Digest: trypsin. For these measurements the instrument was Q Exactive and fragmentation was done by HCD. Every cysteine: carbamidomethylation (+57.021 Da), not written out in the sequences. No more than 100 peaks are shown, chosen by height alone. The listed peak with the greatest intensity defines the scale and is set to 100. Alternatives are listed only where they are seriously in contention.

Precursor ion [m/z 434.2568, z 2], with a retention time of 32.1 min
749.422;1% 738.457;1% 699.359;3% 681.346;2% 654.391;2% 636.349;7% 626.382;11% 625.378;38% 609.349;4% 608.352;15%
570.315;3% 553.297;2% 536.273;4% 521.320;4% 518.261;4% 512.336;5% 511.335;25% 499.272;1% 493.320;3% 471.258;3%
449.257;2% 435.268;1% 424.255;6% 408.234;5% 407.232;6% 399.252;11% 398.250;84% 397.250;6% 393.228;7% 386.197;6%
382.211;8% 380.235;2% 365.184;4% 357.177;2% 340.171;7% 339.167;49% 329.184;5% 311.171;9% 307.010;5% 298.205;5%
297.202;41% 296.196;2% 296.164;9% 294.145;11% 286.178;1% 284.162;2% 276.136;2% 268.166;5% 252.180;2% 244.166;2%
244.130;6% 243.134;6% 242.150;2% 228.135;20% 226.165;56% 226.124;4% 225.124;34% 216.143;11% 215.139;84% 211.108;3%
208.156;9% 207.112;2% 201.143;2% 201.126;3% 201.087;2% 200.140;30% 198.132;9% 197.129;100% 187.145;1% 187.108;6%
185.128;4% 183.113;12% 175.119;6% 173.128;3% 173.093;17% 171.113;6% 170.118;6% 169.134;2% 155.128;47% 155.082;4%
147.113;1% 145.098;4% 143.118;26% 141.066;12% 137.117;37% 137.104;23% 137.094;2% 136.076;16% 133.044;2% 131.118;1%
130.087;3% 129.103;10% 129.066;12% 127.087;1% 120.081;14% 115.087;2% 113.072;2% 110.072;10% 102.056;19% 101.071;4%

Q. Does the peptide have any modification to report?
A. Yes. To report: a heavy SILAC label on K8.

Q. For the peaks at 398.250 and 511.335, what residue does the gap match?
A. Gap of 113.085 observed, consistent with residue mass 113.084 for leucine or isoleucine (L/I).

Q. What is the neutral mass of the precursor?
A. Take the m/z, subtract 1.00728, multiply what remains by 2, and you get 866.499 Da.

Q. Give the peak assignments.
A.
398.250,y4
215.139,a2
226.165,y2
339.167,b3-18
155.128,y1
297.202,y3
625.378,y6
137.117,y1-18
225.124,b2-18
200.140,int. LN-28
511.335,y5
228.135,int. LN
102.056,a1
173.093,int. TA
608.352,y6-17
216.143,a2 M+1
399.252,y4 M+1
626.382,y6 M+1
208.156,y2-18
340.171,b3-18 M+1
243.134,b2
244.130,int. TAA
268.166,int. ITA-18
329.184,a3
298.205,y3 M+1
512.336,y5 M+1
145.098,int. TA-28
155.082,int. TA-18
493.320,y5-18
357.177,b3
380.235,y4-18
553.297,b5-18
201.143,int. LN-28 M+1
286.178,int. ITA
738.457,y7

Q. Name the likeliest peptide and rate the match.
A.
- ELNITAAK[+8.0142]	0.99

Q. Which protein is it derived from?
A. Small ribosomal subunit protein eS7 (RPS7, P62081, Homo sapiens), residues 42 to 49.

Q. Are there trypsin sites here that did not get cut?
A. There are none.

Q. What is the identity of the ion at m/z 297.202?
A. m/z 297.202 is due to y3, that is, the last 3 residues (AAK), charge 1+.